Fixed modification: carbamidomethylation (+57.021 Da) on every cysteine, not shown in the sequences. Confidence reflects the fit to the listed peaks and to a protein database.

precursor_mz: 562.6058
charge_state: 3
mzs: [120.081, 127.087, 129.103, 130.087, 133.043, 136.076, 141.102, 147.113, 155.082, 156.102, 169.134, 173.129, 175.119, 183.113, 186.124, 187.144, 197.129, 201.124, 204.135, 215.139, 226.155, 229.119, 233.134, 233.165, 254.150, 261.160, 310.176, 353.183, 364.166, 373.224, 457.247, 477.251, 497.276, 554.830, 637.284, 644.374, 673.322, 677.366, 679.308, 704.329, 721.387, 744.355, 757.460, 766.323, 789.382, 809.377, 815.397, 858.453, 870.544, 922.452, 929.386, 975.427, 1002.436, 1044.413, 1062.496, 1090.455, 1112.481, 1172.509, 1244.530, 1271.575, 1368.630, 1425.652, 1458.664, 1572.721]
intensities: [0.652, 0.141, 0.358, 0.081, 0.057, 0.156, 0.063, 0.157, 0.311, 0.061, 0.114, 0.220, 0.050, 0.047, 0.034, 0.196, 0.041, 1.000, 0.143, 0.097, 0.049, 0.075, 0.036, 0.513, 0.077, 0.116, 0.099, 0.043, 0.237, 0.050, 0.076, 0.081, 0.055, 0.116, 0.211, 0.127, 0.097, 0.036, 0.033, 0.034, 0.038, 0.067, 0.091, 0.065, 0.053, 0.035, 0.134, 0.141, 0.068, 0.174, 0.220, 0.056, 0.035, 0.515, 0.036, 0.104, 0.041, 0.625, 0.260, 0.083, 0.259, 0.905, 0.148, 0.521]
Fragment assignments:
m/z 147.11: y1
m/z 204.14: y2
m/z 364.17: y3
m/z 477.25: y4
m/z 637.28: y5
m/z 766.32: y6
m/z 929.39: y7
m/z 1044.41: y8
m/z 1172.51: y9
m/z 1271.58: y10
m/z 1368.63: y11
m/z 1425.65: y12
m/z 1572.72: y13
m/z 261.16: b2
m/z 129.10: y1-H2O
m/z 130.09: y1-NH3
m/z 186.12: y2-H2O
m/z 704.33: y12-H2O^2
m/z 233.17: a2
m/z 127.09: internal GP-CO
m/z 155.08: internal GP
m/z 169.13: internal PV-CO
m/z 197.13: internal PV
m/z 254.15: internal GPV
m/z 120.08: Imm-F
m/z 133.04: Imm-C(cam)
m/z 136.08: Imm-Y
Peptide: IFGPVKDYECLCGK
Estimated confidence: 0.99
Chemical formula: C75H116N18O22S2 | Source protein: DNA-directed RNA polymerase subunit beta' (rpoC, A0A7H8UAG5) | Taxon: Enterobacter cloacae | Measured neutral mass: 1684.796 Da

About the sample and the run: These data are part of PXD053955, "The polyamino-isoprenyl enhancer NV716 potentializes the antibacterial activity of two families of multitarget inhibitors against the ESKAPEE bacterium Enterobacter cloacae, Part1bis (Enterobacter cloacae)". The specimen is from Enterobacter cloacae. Experimental condition: strain: ATCC 23355; material: cell lysate; extract: streptavidin enrichment of click-labelled proteins. Cleaved with trypsin. Instrument for these spectra: Q Exactive Plus. Fragments with a clear isotope pattern were recalculated as singly charged ions.